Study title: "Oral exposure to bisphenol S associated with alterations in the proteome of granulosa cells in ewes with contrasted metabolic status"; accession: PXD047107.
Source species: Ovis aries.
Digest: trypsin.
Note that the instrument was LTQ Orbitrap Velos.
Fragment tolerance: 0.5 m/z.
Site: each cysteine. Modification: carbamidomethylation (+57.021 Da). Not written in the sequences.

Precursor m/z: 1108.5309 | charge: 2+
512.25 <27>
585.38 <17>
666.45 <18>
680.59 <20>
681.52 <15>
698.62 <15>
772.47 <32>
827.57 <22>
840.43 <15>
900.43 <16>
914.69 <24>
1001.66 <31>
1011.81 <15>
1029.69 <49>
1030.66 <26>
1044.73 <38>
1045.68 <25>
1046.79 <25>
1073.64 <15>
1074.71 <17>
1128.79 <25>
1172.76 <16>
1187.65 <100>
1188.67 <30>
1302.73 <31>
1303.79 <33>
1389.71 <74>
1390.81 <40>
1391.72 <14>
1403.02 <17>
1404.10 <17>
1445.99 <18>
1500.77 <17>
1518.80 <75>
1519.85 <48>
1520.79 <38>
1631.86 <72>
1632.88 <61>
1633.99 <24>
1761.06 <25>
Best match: SKIQKLESDVSTQME(me)YCR (55%); SKIQKLESDVSTQMEYCR(me) (30%)
Interpreted peaks under the best match: y9 at 1187.65; y12 at 1518.80; y11 at 1389.71; y13 at 1631.86; y13 M+1 at 1632.88; b9 at 1029.69; y12 M+1 at 1519.85; y11 M+1 at 1390.81; y5 at 772.47; y7 at 1001.66; y10 at 1302.73; y9 M+1 at 1188.67; b9 M+1 at 1030.66; b10 at 1128.79; b8 at 914.69; b7 at 827.57; b6-H2O at 680.59; b5 or y9-H2O++ at 585.38; y12-H2O at 1500.77; y6 at 900.43; b9-H2O at 1011.81; b6 at 698.62